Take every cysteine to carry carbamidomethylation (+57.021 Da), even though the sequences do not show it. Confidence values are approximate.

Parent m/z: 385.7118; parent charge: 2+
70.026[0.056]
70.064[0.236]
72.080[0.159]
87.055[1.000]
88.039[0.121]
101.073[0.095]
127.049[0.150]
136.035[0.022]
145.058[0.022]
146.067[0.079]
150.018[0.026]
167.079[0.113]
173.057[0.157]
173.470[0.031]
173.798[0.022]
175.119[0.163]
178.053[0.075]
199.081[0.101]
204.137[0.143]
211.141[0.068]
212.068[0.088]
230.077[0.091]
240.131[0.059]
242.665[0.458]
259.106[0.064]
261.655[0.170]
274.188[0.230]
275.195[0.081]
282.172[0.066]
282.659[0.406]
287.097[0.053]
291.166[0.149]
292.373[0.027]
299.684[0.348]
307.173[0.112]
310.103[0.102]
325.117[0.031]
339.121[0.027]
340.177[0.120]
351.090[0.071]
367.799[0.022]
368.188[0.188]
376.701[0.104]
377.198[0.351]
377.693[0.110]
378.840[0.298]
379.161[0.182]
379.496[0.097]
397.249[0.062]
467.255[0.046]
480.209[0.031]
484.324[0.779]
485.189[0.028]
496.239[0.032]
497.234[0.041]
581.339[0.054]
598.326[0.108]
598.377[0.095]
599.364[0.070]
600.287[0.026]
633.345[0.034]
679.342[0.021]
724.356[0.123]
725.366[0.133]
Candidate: GDNPIVR 70%; alternatively another sequence or form 30%
Peak assignments:
70.064	P immonium
72.080	V immonium
87.055	N immonium
88.039	D immonium
145.058	a2
173.057	b2
175.119	y1
242.665	y4²⁺
259.106	a3
274.188	y2
287.097	b3
299.684	y5²⁺
376.701	parent-H2O²⁺
377.198	parent-NH3²⁺
480.209	b5-NH3
484.324	y4
497.234	b5
581.339	y5-NH3
598.377	y5

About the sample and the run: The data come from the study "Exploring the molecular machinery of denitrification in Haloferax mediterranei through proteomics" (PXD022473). Sample species: Haloferax mediterranei ATCC 33500. Sample conditions: strain: R-4 (ATCC 33500); material: membrane fraction (detergent micelles); genotype: wild type; treatment: anaerobic with 50 mM nitrate (denitrifying); time: 6 days anaerobic incubation; medium: 20% salt water with 0.5% yeast extract; extract: Triton X-100 solubilised membrane proteins; method: reversed-phase peptide LC, positive ESI QTOF, Auto MS/MS. Digestion enzyme: trypsin. These are CID spectra.